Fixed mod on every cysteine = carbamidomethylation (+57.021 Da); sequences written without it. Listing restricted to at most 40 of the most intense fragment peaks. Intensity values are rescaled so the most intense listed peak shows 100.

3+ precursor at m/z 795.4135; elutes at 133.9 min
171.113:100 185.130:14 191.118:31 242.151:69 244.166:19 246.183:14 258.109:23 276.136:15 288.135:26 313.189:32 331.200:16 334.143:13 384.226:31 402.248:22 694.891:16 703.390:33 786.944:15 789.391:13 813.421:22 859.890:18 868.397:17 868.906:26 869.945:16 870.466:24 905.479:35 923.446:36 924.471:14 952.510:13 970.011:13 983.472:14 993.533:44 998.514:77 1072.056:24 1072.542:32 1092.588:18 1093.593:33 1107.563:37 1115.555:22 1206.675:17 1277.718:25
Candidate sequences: {"AVAFGEALENNFKTYQQQVVK": 0.90}
Monoisotopic mass: 2383.2172 Da; Error: +0.6 ppm; Cleavages seen: 8 of 20; Species: Staphylococcus aureus; Residues whose order the peaks leave open: A1-V2, A7-L8, E9-K13, T14-V19, V20-K21
Peaks accounted for: {"b2+": 171.113, "internal-AL": 185.130, "b3+": 242.151, "y2+": 246.183, "internal-GEA": 258.109, "internal-AFG": 276.136, "internal-FGE": 334.143, "y13++": 813.421, "y15++": 905.479, "y16++": 970.011, "y8+": 993.533, "y17++": 998.514, "y18++": 1072.056, "y19++": 1107.563}

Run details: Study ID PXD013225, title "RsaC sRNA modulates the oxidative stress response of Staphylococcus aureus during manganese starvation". The biological material was derived from Staphylococcus aureus. Cytoplasmic protein extracts from cells grown 6 h, trypsin digestion, label-free spectral count nanoLC-MS/MS (TripleTOF 5600 or Q Exactive), in triplicate. The peptides come from proteins digested with trypsin.